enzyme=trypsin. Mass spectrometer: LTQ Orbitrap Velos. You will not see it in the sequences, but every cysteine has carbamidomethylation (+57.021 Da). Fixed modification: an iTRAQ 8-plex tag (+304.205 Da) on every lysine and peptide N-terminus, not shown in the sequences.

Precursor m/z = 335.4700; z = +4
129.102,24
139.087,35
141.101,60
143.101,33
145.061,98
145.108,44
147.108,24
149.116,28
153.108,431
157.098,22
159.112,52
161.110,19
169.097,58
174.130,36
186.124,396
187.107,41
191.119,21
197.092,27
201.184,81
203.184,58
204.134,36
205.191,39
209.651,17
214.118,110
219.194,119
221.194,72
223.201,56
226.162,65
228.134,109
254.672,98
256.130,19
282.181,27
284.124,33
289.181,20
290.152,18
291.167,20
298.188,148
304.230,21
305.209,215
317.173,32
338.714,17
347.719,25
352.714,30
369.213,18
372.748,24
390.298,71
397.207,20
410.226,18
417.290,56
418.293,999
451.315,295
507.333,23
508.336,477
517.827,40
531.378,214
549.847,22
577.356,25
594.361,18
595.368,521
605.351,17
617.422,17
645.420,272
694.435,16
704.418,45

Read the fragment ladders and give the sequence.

For precursor m/z 335.4700 and charge 4+: neutral mass 1337.851 Da.

The y ladder begins at 19.018 (water plus a proton) and is read from the C-terminus:
y1 451.315: +432.297 = K(+304.21)
y2 508.336: +57.021 = G
y3 595.368: +87.032 = S
y4 694.435: +99.067 = V
The gap from the last y ion to the whole peptide (MH+) is 644.42, which corresponds to a gap that this step does not resolve

The b-ion series, read from the N-terminus, with a start of 1.007 (one proton):
b1 418.293: +417.286 = L/I with the terminal +304.21
b2 531.378: +113.085 = L/I
b3 645.420: +114.042 = N

The peptide matched here is LINVSGK; its mass is calculated as 1337.849 Da. Note that the steps do not separate L from I.

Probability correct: 0.99
Annotated peaks: 145.061 = int(SG), 159.112 = int(VS-CO), 169.097 = int(VS-H2O), 186.124 = int(NV-CO), 187.107 = int(VS), 214.118 = int(NV), 226.162 = y1++, 228.134 = int(IN), 254.672 = y2++, 289.181 = y3-H2O++, 298.188 = y3++, 305.209 = tag ion, 338.714 = y4-H2O++, 347.719 = y4++, 390.298 = a1, 418.293 = b1, 451.315 = y1, 508.336 = y2, 531.378 = b2, 577.356 = y3-H2O, 595.368 = y3, 617.422 = a3, 645.420 = b3, 694.435 = y4